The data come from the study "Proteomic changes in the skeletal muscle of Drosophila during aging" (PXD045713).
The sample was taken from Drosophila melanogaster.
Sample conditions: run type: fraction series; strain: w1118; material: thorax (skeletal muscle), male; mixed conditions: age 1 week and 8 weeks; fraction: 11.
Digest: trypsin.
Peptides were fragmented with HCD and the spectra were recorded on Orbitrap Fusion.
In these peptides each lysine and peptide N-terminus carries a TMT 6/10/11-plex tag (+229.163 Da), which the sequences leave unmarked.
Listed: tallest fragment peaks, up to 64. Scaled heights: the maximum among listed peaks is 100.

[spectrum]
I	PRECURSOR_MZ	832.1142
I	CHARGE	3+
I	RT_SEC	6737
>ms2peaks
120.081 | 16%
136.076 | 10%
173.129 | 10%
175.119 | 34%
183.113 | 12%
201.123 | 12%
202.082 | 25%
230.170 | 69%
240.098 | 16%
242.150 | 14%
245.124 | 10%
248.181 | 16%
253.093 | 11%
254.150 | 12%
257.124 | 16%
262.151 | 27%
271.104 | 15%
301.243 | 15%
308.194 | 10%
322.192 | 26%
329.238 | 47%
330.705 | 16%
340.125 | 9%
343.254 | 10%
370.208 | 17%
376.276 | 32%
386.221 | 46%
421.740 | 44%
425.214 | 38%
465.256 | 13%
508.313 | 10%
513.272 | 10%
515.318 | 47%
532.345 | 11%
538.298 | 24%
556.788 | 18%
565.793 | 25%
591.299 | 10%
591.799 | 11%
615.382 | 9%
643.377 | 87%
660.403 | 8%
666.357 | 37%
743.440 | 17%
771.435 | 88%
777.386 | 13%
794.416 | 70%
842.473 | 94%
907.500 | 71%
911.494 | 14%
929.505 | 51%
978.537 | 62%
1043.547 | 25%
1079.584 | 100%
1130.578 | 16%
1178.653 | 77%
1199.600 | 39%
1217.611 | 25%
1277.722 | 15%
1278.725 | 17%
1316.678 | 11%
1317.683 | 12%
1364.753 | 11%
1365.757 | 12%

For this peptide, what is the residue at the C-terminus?
R, that is, arginine.

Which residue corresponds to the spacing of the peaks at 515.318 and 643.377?
Subtraction gives 128.059, which matches the residue mass of glutamine (Q) (128.059).

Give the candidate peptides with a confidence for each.
VWQQASNSSVVTAIQQIYSR 99%

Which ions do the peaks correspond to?
ion	m/z
y1 +R	175.119
y2 +S	262.151
y3 +Y	425.214
y4 +I	538.298
y5 +Q	666.357
y6 +Q	794.416
y7 +I	907.500
y8 +A	978.537
y9 +T	1079.584
y10 +V	1178.653
y11 +V	1277.722
y12 +S	1364.753
b1 +V	329.238
b2 +W	515.318
b3 +Q	643.377
b4 +Q	771.435
b5 +A	842.473
b6 +S	929.505
b7 +N	1043.547
b8 +S	1130.578
b9 +S	1217.611
b10 +V	1316.678
y2-17	245.124
y6-17	777.386
b6-18	911.494
b9-18	1199.600
a1	301.243
a3	615.382
a4	743.440
internal-VT-28	173.129
internal-VT-18	183.113
internal-VT	201.123
internal-SN	202.082
internal-IQ	242.150
internal-QQ	257.124
internal-IQQ	370.208
Imm-Y	136.076
intact tag	230.170
y11 isotope	1278.725
b10 isotope	1317.683
y12 isotope	1365.757